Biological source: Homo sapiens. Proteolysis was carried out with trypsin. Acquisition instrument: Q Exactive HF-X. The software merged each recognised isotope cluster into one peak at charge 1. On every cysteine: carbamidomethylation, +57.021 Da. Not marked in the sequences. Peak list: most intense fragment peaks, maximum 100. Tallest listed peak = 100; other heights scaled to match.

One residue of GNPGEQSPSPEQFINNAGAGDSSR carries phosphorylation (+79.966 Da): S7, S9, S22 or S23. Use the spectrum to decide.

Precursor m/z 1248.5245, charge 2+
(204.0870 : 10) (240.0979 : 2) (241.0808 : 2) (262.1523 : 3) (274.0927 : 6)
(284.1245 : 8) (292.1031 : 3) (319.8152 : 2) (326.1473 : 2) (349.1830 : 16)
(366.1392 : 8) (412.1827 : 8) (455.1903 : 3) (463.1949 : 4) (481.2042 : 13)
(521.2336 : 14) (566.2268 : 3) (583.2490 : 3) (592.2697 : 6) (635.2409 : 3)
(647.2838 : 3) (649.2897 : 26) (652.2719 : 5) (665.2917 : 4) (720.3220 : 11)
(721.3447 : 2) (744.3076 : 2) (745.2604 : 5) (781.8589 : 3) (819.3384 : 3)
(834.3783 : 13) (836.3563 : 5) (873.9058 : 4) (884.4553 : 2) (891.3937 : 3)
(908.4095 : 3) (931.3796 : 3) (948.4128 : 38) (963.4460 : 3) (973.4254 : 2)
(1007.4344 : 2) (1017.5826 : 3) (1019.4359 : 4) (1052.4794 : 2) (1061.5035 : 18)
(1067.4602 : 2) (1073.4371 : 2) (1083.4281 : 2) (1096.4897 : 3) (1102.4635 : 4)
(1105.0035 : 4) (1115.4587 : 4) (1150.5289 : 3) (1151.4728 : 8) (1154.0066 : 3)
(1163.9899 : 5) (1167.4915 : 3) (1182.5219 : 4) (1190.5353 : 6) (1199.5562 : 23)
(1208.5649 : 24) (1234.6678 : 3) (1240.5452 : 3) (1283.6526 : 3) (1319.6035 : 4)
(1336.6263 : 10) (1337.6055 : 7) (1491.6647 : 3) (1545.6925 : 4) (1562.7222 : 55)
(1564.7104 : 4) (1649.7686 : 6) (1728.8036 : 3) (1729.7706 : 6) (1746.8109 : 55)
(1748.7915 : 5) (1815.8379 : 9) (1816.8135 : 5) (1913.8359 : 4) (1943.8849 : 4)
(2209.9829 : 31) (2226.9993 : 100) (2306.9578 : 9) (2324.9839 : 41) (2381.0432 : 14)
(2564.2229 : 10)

The modification lies on S7, hence GNPGEQS(ph)PSPEQFINNAGAGDSSR. The fragment evidence, y17^2+ at 873.9058, y16 at 1649.7686 and y17 at 1746.8109, agrees with S7 but not with S9. Ion(s) y7 at 649.2897, y15 at 1562.7222 and y17 at 1746.8109: match for S7, no match for S22. The evidence from y7 at 649.2897, y15 at 1562.7222 and y17 at 1746.8109 fits S7 and not S23.

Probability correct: 0.99
Labelled peaks:
262.1523 y2
284.1245 internal PGE
326.1473 b4
349.1830 y3
412.1827 internal PGEQ
455.1903 b5
521.2336 y5
566.2268 b6-NH3
583.2490 b6
592.2697 y6
649.2897 y7
652.2719 b7-H3PO4
720.3220 y8
781.8589 y15^2+
834.3783 y9
836.3563 b9-H3PO4
873.9058 y17^2+
908.4095 y18-H3PO4^2+
931.3796 y10-NH3
948.4128 y10
1061.5035 y11
1154.0066 y22-H2O^2+
1199.5562 precursor-H3PO4^2+
1208.5649 y12
1319.6035 y13-NH3
1336.6263 y13
1545.6925 y15-NH3
1562.7222 y15
1564.7104 b15-H3PO4
1649.7686 y16
1728.8036 y17-H2O
1729.7706 y17-NH3
1746.8109 y17
1815.8379 y18-H3PO4
1913.8359 y18
1943.8849 y19-H3PO4
2226.9993 y22-H3PO4
2306.9578 y22-H2O
2324.9839 y22